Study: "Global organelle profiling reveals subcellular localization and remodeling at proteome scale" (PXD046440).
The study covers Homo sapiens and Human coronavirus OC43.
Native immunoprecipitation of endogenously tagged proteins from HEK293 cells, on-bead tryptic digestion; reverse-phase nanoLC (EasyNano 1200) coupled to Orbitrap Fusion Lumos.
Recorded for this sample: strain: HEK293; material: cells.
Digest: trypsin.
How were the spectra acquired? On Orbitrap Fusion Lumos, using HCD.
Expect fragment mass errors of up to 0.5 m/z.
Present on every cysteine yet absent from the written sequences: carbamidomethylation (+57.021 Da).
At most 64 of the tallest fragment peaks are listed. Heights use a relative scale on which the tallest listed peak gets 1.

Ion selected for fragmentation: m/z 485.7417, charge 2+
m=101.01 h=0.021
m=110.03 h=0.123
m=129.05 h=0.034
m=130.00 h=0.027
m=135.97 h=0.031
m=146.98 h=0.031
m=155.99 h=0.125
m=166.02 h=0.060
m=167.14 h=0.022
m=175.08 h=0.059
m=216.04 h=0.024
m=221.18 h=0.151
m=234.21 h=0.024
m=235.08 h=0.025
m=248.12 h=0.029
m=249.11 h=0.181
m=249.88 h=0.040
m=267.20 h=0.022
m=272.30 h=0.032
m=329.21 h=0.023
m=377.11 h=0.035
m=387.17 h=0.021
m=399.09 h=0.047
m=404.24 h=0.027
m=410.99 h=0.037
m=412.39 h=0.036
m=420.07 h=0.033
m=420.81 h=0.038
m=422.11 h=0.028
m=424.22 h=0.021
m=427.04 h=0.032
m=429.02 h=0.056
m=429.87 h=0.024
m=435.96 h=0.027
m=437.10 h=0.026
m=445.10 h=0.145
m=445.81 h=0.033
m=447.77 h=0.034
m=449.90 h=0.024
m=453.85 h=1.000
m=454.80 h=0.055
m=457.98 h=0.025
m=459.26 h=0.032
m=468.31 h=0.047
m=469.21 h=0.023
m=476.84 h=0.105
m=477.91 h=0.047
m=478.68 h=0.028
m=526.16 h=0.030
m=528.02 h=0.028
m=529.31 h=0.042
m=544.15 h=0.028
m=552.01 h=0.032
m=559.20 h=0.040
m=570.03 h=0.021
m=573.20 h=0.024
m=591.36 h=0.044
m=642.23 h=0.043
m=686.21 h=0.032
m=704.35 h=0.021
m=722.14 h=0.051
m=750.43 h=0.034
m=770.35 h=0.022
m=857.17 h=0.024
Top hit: TM(+15.99)PVNGAHK [good, 90%]
Chemical formula: C40H67N13O13S | Intensity explained: 23% | Cleavages seen: 4 of 8 | Species: Homo sapiens
Marked peaks: 110.03 imm H | 129.05 y1-H2O | 146.98 y1 | 221.18 a2 | 249.11 b2 | 445.10 b4 | 476.84 p-H2O 2+ | 526.16 y5 | 559.20 b5